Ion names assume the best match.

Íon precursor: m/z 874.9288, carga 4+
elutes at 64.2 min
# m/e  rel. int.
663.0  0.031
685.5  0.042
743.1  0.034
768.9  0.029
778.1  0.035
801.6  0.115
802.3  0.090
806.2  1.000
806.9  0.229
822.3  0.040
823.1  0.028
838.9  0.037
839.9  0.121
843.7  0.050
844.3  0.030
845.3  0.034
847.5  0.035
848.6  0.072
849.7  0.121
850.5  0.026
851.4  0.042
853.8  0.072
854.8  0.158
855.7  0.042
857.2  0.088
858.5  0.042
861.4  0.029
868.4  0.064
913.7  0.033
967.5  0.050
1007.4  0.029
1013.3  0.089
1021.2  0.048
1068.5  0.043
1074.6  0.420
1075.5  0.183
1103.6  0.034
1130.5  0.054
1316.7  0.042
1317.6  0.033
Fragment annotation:
ion	m/z
y17 2+	857.2
y18 2+	913.7
y20 2+	1021.2
y31 3+	1074.6
y9 or y29 3+	1013.3
Putative peptide: YLPSPAKPDPNLYNTLDLN(+0.98)GGKGGPGDEDDPLR [unlikely, 30%]
Neutral mass: 3495.686 Da

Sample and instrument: Proteins were digested with trypsin. Fragmentation technique: CID. Fragment masses are of low resolution, good to about 0.5 m/z.